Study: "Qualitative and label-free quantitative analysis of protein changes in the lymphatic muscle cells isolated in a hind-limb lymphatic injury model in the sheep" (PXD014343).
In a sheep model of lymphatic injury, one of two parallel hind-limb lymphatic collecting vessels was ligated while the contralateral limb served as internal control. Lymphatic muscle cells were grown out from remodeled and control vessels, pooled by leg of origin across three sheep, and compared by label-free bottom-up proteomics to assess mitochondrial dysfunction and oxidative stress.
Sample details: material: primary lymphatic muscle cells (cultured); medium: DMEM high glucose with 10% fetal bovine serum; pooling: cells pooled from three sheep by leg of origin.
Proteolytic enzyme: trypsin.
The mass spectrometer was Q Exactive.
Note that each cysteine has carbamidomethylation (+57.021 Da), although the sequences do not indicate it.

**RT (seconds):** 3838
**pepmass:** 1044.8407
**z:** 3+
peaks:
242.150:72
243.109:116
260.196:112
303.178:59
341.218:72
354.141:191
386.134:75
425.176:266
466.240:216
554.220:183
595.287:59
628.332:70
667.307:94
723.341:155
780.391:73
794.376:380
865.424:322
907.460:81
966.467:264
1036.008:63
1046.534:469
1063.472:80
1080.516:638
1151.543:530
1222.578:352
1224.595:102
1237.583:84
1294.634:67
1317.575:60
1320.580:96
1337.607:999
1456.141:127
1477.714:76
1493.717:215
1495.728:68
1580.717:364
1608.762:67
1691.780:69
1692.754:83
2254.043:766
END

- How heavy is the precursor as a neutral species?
  In daltons, 3131.500, from (m/z − 1.00728) × 3.

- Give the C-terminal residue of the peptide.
  R = arginine.

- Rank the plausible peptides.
  QGGQAELLQKEELQSGVDAANTAAQEYQR
Confidence: 99%

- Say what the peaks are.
  - int LQ, 242.150
- b3, 243.109
- y2, 303.178
- b4-NH3, 354.141
- b5-NH3, 425.176
- y3, 466.240
- b6-NH3, 554.220
- y4, 595.287
- b7-NH3, 667.307
- y5, 723.341
- b8-NH3, 780.391
- y6, 794.376
- y7, 865.424
- b9-H2O, 907.460
- y8, 966.467
- y9-NH3, 1063.472
- y9, 1080.516
- y10, 1151.543
- y11, 1222.578
- b12-NH3, 1294.634
- y12-NH3, 1320.580
- y12, 1337.607
- y14, 1493.717
- y15, 1580.717
- y16-NH3, 1691.780

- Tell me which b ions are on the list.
  b3.

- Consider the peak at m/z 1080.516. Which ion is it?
  The identity of the m/z 1080.516 peak is y9: the last 9 residues (NTAAQEYQR), charge 1+.

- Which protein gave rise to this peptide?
  IQ motif containing GTPase activating protein 1 (IQGAP1, A0AC11C1R8), residues 359 to 387.

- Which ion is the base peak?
  That's y12 at m/z 1337.607, in other words the last 12 residues (DAANTAAQEYQR), charge 1+.